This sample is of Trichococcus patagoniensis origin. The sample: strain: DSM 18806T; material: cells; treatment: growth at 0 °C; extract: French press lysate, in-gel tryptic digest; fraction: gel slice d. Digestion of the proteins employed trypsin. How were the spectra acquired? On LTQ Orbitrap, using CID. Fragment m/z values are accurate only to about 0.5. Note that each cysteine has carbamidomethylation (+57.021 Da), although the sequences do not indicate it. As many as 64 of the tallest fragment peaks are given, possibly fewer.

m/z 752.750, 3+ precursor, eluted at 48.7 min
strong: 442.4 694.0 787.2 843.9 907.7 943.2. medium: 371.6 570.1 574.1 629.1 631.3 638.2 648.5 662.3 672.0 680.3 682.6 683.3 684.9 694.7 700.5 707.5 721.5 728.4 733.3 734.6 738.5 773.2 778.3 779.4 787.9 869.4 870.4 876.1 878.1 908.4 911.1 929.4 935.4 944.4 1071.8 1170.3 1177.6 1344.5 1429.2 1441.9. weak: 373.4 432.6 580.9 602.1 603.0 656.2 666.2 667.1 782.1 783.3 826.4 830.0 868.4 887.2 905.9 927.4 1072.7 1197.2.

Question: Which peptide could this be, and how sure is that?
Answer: LPNREGM(+15.99)LSM(+15.99)LLSVLQAPVR
ID confidence: very strong

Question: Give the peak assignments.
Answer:
y(4)	442.4
y(5)	570.1
b(11)²⁺	638.2
y(18)³⁺	682.6
y(6)	683.3
b(12)²⁺	694.0
b(14)-H2O²⁺	778.3
y(7)	782.1
b(14)²⁺	787.2
b(15)²⁺	843.9
y(8)	869.4
b(16)²⁺	907.7
b(8)	927.4
b(17)²⁺	943.2

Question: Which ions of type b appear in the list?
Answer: b8, b11, b12, b14, b15, b16 and b17.

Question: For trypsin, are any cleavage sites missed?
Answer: Total missed: 1 (after R4).

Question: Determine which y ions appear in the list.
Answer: y4, y5, y6, y7, y8 and y18.

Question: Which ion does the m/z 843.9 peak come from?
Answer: For m/z 843.9, the assignment is b(15)²⁺: the first 15 residues (LPNREGMLSMLLSVL), charge 2+.